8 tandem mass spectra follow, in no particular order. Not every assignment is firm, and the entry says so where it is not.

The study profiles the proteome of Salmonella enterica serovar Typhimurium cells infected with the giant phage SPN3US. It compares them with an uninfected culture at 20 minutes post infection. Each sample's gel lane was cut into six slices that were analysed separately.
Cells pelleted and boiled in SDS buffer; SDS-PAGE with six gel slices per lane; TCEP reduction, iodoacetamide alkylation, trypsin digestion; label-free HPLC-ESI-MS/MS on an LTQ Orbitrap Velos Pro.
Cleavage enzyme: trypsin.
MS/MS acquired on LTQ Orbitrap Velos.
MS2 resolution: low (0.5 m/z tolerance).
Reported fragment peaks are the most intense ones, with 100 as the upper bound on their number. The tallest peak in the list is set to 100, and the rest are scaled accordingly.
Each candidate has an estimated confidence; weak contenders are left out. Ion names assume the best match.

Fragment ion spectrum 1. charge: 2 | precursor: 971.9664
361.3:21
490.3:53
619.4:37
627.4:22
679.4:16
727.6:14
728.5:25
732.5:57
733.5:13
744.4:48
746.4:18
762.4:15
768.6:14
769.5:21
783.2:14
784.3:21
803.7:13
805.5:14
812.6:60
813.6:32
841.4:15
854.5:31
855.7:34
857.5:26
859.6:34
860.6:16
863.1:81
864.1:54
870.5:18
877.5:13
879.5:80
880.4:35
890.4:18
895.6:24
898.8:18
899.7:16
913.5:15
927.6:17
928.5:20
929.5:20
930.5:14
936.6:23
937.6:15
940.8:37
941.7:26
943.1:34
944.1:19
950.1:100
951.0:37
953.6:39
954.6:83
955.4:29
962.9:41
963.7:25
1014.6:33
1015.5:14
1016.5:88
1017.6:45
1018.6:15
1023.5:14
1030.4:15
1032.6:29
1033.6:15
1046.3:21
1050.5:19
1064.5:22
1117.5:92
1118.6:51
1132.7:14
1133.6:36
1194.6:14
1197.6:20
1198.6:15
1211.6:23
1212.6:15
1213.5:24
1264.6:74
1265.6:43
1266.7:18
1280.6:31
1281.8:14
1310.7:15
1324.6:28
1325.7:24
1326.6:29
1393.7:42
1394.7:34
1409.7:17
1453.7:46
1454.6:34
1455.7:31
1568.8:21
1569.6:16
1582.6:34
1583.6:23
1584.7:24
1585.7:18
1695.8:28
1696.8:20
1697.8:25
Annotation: y3 = 361.3, y4 = 490.3, y5 = 619.4, y6 = 732.5, y7 = 879.5, y8 = 1016.5, y9 = 1117.5, y10 = 1264.6, y11 = 1393.7, y13^2 = 812.6, y14^2 = 863.1, y15^2 = 936.6, b9 = 1064.5, b10 = 1211.6, b11 = 1324.6, b12 = 1453.7, b13 = 1582.6, b14 = 1695.8, prec-H2O^2 = 962.9, y6 M+1 = 733.5, y7 M+1 = 880.4, y8 M+1 = 1017.6, y9 M+1 = 1118.6, b10 M+1 = 1212.6, y10 M+1 = 1265.6, b11 M+1 = 1325.7, y11 M+1 = 1394.7, b12 M+1 = 1454.6, b13 M+1 = 1583.6, b14 M+1 = 1696.8
Call: AFTSE[Methyl]EFTHFLEELTK
Posterior probability: 85%
Other contenders: none
Molecular formula: C90H131N19O29
Monoisotopic mass: 1941.9360 Da
Error: -9.1 ppm
Stretches of unproven order: S4-E5, T15-K16

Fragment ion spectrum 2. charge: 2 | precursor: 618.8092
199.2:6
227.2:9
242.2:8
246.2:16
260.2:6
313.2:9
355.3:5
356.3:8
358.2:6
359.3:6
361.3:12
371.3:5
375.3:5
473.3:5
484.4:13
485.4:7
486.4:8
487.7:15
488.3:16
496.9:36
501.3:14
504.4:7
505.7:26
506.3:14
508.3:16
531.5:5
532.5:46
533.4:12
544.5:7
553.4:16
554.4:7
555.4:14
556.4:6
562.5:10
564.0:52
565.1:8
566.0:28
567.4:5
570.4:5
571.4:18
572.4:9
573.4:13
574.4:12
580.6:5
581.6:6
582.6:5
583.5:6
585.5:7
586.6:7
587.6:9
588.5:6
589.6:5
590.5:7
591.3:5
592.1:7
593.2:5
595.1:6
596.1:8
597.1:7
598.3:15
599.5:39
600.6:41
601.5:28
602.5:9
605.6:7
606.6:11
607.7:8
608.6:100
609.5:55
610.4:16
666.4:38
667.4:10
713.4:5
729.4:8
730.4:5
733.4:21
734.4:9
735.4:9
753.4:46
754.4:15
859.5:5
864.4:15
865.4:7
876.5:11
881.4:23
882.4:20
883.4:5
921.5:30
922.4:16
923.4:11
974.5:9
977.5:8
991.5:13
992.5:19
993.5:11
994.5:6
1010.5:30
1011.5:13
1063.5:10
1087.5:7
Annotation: y2 = 246.2, y3 = 361.3, y4 = 508.3, y6 = 666.4, y7 = 753.4, y8 = 882.4, y9 = 1010.5, y10^2 = 562.5, b2 = 227.2, b3 = 355.3, b4 = 484.4, b5 = 571.4, b7 = 729.4, b8 = 876.5, b9 = 991.5, y7-H2O = 735.4, y8-H2O = 864.4, y9-H2O = 992.5, y9-H2O^2 = 496.9, b8-NH3 = 859.5, b9-NH3 = 974.5, a2 = 199.2, b5-H2O or y10-H2O^2 = 553.4, b5 M+1 = 572.4, y6 M+1 = 667.4, b7 M+1 = 730.4, y7 M+1 = 754.4, y8 M+1 = 883.4, y9 M+1 = 1011.5
Call: LLQQ[Deamidated]SGTFDAR
Posterior probability: 55%
Other contenders: LLQ[Deamidated]QSGTFDAR (45%)
The site of the modification is ambiguous.

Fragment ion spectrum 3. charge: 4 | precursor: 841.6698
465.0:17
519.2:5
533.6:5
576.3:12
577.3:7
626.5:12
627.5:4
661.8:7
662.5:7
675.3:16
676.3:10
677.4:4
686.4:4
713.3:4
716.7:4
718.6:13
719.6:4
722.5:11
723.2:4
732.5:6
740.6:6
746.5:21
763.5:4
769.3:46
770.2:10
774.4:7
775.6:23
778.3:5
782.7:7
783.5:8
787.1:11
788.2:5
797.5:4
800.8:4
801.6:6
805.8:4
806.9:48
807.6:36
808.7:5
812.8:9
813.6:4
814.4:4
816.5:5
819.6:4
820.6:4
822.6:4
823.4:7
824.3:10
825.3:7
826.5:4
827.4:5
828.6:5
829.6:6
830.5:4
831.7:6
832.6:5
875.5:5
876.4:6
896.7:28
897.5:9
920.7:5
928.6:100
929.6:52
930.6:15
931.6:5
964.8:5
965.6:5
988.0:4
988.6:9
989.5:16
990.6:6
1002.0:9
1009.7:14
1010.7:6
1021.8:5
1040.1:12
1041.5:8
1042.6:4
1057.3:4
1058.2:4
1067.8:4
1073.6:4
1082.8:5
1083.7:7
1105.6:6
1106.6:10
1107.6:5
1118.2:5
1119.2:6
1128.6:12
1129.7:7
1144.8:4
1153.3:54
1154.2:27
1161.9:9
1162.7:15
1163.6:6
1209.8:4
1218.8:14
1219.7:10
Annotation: y6 = 732.5, y8 = 928.6, y8^2 = 465.0, y9 = 1041.5, y10 = 1128.6, y14^2 = 787.1, b11^2 = 626.5, b13^2 = 718.6, b16^2 = 896.7, b18^2 = 1009.7, b19^3 = 722.5, b21^2 = 1161.9, b22^2 = 1218.8, b27^3 = 1002.0, b21-H2O^2 = 1153.3, y8 M+1 = 929.6, y9 M+1 = 1042.6, y10 M+1 = 1129.7
Call: HHQTYVN[Deamidated]NANAALENLPEFASLPVEELITK
Posterior probability: 30%
Other contenders: HHQTYVNN[Deamidated]ANAALENLPEFASLPVEELITK (25%); HHQ[Deamidated]TYVNNANAALENLPEFASLPVEELITK (20%); HHQTYVNNAN[Deamidated]AALENLPEFASLPVEELITK (15%)
The site of the modification is ambiguous.

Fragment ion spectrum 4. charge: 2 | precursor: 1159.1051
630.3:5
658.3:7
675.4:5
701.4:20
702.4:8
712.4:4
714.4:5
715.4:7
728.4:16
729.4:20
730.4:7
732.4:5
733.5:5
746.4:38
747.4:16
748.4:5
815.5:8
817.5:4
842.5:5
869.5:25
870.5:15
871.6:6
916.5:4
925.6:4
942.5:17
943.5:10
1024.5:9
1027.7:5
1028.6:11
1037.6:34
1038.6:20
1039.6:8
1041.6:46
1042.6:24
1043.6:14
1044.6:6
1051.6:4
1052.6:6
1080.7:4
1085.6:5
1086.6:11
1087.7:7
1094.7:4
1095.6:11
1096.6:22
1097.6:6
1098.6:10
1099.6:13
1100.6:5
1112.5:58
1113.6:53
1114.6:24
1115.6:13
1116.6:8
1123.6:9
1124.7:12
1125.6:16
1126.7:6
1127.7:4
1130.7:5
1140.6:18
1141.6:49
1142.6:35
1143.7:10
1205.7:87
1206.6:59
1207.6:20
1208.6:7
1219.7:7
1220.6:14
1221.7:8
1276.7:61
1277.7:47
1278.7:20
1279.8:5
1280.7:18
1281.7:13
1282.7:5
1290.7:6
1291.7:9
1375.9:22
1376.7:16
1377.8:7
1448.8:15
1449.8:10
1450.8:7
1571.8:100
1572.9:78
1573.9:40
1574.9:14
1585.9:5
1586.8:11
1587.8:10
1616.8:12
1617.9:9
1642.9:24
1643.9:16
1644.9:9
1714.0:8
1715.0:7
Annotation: y6 = 701.4, y8 = 869.5, y10 = 1037.6, y12 = 1205.7, y13 = 1276.7, y14 = 1375.9, y16 = 1571.8, y17 = 1642.9, y22^2 = 1085.6, b6 = 675.4, b7 = 746.4, b9 = 942.5, b10 = 1041.6, b11 = 1112.5, b13 = 1280.7, b14 = 1377.8, b15 = 1448.8, b17 = 1616.8, b6-NH3 = 658.3, b7-H2O = 728.4, b7-NH3 = 729.4, b10-NH3 = 1024.5, b11-H2O = 1094.7, b11-NH3 = 1095.6, a8 = 815.5, y18 or b18 = 1714.0, y6 M+1 = 702.4, b7-NH3 M+1 = 730.4, b7 M+1 = 747.4, y8 M+1 = 870.5, b9 M+1 = 943.5, y10 M+1 = 1038.6, b10 M+1 = 1042.6, y12 M+1 = 1206.6, y13 M+1 = 1277.7, b13 M+1 = 1281.7, y14 M+1 = 1376.7, b15 M+1 = 1449.8, y16 M+1 = 1572.9, b17 M+1 = 1617.9, y17 M+1 = 1643.9
Call: FGQQE[Methyl]AAPVVAPAPAPAPEVQTK
Posterior probability: 85%
Other contenders: none
Molecular formula: C105H165N27O32
Monoisotopic mass: 2316.2114 Da
Error: -6.8 ppm
Stretches of unproven order: G2-A6, P8-V9, P12-A13, P16-A17, P18-K23

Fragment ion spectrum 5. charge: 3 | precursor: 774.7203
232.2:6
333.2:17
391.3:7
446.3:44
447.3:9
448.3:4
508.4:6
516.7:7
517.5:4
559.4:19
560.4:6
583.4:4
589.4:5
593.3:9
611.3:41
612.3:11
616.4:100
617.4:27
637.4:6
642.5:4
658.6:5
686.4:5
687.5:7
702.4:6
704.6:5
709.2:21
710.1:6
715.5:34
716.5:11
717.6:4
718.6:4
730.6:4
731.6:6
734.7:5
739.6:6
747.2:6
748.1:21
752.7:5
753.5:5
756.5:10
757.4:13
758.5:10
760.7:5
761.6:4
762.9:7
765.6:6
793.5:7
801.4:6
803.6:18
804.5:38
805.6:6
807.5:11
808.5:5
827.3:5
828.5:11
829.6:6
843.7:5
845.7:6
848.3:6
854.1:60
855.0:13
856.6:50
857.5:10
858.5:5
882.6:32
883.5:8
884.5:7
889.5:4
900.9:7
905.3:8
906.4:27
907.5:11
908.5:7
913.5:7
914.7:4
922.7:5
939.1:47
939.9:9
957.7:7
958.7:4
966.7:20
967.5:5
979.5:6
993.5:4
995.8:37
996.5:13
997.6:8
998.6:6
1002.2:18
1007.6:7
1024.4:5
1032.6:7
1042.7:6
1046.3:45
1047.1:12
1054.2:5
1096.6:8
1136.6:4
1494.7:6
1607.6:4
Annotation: y2 = 232.2, y3 = 333.2, y4 = 446.3, y5 = 559.4, y6 = 616.4, y7 = 715.5, y8 = 828.5, y12^2 = 658.6, y13^2 = 709.2, y16^2 = 856.6, y18^2 = 966.7, y19^2 = 1002.2, b4 = 391.3, b6 = 611.3, b8 = 807.5, b9 = 906.4, b10 = 1007.6, b11 = 1136.6, b14 = 1494.7, b14^2 = 748.1, b15^2 = 804.5, b16^2 = 854.1, b17^2 = 882.6, b18^2 = 939.1, b19^2 = 995.8, b20^2 = 1046.3, b6-H2O = 593.3, b9-NH3 = 889.5, a10 = 979.5, y4 M+1 = 447.3, y5 M+1 = 560.4, b6 M+1 = 612.3, y6 M+1 = 617.4, y7 M+1 = 716.5, b8 M+1 = 808.5, y8 M+1 = 829.6, b9 M+1 = 907.5
Call: N[Deamidated]GFAGYPVVTEDNELVGIITGR
Posterior probability: 95%
Other contenders: none
Molecular formula: C103H160N26O35
Monoisotopic mass: 2321.1539 Da
Error: -6.4 ppm
Stretches of unproven order: N1-F3, G5-Y6, P7-V8, D12-E14, G21-R22

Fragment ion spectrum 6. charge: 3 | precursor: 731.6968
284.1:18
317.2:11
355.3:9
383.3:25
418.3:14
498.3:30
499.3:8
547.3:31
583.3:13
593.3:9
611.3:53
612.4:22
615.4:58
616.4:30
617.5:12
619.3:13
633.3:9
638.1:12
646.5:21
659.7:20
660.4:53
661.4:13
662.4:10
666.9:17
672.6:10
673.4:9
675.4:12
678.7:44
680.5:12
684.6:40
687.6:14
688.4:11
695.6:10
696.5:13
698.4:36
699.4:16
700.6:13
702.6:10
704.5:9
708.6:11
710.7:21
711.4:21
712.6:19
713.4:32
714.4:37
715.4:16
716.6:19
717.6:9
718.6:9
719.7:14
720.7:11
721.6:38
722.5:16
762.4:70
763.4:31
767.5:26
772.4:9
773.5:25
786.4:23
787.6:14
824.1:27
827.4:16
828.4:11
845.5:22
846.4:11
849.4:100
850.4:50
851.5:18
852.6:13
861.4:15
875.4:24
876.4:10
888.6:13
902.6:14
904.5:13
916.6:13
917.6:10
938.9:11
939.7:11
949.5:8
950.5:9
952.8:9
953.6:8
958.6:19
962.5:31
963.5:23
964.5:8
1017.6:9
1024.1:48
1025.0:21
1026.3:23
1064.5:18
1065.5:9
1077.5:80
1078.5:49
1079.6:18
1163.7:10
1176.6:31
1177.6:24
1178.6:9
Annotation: y3 = 317.2, y4 = 418.3, y5 = 547.3, y6 = 660.4, y7 = 773.5, y8 = 902.6, y13^2 = 716.6, y18^2 = 1026.3, b6 = 633.3, b7 = 762.4, b8 = 875.4, b9 = 962.5, b12^2 = 646.5, b14^2 = 767.5, b15^2 = 824.1, b16^2 = 888.6, b19^2 = 1024.1, y6 M+1 = 661.4, b7 M+1 = 763.4, b8 M+1 = 876.4, b9 M+1 = 963.5
Call: AAPSYE[Methyl]ELSNSQELLETGIK
Posterior probability: 45%
Other contenders: AAPSYEE[Methyl]LSNSQELLETGIK (35%)
The site of the modification is ambiguous.

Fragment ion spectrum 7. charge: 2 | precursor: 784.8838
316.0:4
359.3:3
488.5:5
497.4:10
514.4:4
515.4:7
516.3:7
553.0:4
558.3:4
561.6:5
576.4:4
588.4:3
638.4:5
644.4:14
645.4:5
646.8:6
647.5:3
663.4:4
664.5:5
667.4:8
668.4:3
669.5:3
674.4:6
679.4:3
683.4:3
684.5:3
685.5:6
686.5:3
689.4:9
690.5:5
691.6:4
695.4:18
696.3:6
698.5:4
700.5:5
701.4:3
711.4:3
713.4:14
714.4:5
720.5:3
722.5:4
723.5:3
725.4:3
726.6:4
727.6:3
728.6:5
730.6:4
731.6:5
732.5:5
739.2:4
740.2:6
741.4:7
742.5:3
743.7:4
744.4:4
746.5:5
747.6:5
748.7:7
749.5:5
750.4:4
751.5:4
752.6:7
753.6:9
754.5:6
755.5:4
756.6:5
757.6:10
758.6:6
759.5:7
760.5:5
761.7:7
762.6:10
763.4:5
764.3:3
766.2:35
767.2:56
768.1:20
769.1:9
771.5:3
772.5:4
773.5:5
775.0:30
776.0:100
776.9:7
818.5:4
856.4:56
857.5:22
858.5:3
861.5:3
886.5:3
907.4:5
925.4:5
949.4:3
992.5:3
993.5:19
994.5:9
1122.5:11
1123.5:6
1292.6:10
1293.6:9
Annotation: y3 = 359.3, y5 = 515.4, y6 = 644.4, y8 = 856.4, y9 = 993.5, y9^2 = 497.4, y10 = 1122.5, y12 = 1292.6, b5 = 576.4, b6 = 713.4, b8 = 925.4, y7-H2O = 741.4, b3-H2O = 316.0, b5-H2O = 558.3, b6-H2O = 695.4, b8-H2O = 907.4, prec-H2O^2 = 776.0, y6 M+1 = 645.4, b6 M+1 = 714.4, y7-H2O M+1 = 742.5, y8 M+1 = 857.5, y9 M+1 = 994.5, y10 M+1 = 1123.5, y12 M+1 = 1293.6
Call: [Acetyl]-AYGIEHPDEGVALR
Posterior probability: 75%
Other contenders: none

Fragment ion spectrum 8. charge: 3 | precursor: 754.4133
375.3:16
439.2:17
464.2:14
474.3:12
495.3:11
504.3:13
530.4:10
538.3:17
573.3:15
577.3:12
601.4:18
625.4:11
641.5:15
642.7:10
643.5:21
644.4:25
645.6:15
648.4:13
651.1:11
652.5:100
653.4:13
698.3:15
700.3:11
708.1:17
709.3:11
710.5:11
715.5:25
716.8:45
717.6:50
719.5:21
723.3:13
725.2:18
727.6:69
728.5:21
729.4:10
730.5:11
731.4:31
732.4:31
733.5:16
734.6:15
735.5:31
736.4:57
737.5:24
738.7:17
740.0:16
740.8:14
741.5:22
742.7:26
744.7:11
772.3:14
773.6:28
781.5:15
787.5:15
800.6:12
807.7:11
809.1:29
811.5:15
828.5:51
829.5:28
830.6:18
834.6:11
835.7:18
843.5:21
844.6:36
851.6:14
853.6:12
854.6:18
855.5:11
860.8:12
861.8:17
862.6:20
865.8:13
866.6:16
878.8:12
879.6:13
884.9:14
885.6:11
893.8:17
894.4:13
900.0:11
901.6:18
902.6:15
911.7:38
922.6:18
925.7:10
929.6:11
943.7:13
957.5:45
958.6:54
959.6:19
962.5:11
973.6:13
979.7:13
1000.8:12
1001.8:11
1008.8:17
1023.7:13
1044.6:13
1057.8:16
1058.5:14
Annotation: y3 = 375.3, y4 = 504.3, y6 = 731.4, y8 = 901.6, y9 = 958.6, y12^2 = 652.5, y13^2 = 716.8, y14^2 = 773.6, y15^2 = 809.1, y19^2 = 1000.8, b4 = 474.3, b5 = 573.3, b6 = 644.4, b7 = 715.5, b8 = 828.5, b9 = 957.5, b8-NH3 = 811.5, y7 or y16^2 = 844.6, y18^2 or b18^2 = 943.7, b8 M+1 = 829.5, y9 M+1 = 959.6
Call: FINVVAALEPTFGGINLEDIK isolated at M+1
Posterior probability: 98%
Other contenders: none
Molecular formula: C105H166N24O31
Monoisotopic mass: 2259.2151 Da
Stretches of unproven order: F1-I2, N3-V4, P10-F12, G14-I15, N16-L17, D19-K21